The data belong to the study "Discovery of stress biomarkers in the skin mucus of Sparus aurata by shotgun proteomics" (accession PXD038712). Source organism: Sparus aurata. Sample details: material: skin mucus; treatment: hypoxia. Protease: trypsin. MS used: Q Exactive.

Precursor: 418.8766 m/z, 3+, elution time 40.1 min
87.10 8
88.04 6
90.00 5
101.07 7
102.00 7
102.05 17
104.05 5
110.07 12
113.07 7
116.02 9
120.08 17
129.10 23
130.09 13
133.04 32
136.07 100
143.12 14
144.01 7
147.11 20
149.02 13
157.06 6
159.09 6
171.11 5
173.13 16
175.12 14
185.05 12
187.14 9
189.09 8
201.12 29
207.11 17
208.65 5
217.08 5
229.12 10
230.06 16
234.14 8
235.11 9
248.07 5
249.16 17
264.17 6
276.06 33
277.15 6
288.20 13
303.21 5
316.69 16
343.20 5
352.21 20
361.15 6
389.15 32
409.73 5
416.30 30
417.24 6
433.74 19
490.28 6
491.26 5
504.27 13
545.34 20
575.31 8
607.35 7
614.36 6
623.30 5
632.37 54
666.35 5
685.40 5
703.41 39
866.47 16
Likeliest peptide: C(cam)DLYASELRK, probability 99%
Calculated monoisotopic mass: 1253.6074 Da
Explained intensity: 70%
Backbone bonds with an ion: 8 of 9
Measured neutral mass: 1253.608 Da
Stretches of unproven order: C1-D2
Peak annotations:
m/z 88.04: immonium D
m/z 102.05: immonium E
m/z 129.10: y1-H2O
m/z 130.09: y1-NH3
m/z 133.04: a1
m/z 136.07: immonium Y
m/z 147.11: y1
m/z 189.09: internal SE-CO
m/z 201.12: internal DL-CO
m/z 207.11: internal YA-CO
m/z 208.65: y3++
m/z 217.08: internal SE
m/z 229.12: internal DL
m/z 235.11: internal YA
m/z 248.07: a2
m/z 249.16: internal LY-CO
m/z 264.17: y4-H2O++
m/z 276.06: b2
m/z 277.15: internal LY
m/z 303.21: y2
m/z 316.69: y5++
m/z 343.20: y6-H2O++
m/z 352.21: y6++
m/z 361.15: a3
m/z 389.15: b3
m/z 416.30: y3
m/z 433.74: y7++
m/z 490.28: y8++
m/z 545.34: y4
m/z 614.36: y5-H2O
m/z 632.37: y5
m/z 685.40: y6-H2O
m/z 703.41: y6
m/z 866.47: y7